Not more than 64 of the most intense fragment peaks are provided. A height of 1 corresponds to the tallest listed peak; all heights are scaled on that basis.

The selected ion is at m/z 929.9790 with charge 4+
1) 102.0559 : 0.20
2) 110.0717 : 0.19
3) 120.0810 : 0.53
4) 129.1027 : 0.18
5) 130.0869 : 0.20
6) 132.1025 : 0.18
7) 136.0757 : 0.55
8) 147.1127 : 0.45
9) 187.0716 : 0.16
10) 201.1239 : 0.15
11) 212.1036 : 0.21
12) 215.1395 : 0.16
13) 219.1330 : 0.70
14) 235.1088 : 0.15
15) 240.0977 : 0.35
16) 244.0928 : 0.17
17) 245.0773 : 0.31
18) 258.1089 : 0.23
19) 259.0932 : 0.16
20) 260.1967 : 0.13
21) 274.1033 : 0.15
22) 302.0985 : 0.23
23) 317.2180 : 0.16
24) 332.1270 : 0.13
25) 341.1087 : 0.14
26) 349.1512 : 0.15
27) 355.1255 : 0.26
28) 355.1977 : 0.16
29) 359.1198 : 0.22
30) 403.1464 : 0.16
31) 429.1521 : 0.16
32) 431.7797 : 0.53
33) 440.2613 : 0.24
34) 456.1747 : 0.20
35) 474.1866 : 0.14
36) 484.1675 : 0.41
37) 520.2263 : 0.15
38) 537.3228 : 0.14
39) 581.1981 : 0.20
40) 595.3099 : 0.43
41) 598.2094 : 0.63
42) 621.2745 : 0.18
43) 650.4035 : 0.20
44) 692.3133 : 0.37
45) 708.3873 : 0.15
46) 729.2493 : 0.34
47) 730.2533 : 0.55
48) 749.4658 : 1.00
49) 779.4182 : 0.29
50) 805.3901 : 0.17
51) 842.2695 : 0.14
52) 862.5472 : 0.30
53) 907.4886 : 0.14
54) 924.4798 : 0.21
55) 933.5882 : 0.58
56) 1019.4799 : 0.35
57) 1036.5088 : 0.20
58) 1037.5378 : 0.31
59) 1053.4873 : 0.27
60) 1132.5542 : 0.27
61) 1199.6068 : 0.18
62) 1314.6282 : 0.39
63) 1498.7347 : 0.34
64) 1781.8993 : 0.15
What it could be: {"RSPVPIVLAASVEEQEETPSVAIDYEQAIYDAVK": "90%"}
Modifications: none | Elemental formula: C165H262N40O57 | Precursor error: +1.0 ppm | Share of listed intensity explained: 37% | Protein match: Catabolite control protein A (ccpA, P25144) | Taxon: Bacillus subtilis
Labelled peaks:
ion	m/z
y1	147.1127
y3	317.2180
y5	595.3099
y6	708.3873
y8	907.4886
y10	1199.6068
y11	1314.6282
y13	1498.7347
y16	1781.8993
b4	440.2613
b6	650.4035
b7	749.4658
b8	862.5472
b8++	431.7797
b9	933.5882
y1-H2O	129.1027
y1-NH3	130.0869
internal PSVA	355.1977
imm(E)	102.0559
imm(Y)	136.0757

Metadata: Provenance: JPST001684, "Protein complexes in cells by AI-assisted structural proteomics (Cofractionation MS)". The biological source of the sample is Bacillus subtilis subsp. subtilis str. 168. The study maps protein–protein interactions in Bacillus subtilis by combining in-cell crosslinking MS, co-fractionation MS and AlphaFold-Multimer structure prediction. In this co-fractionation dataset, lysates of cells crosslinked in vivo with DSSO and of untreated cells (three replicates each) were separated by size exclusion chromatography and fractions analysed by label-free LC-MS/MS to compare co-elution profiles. Conditions of this sample: strain: 168. Protease for the digest: trypsin. Data acquired on Q Exactive.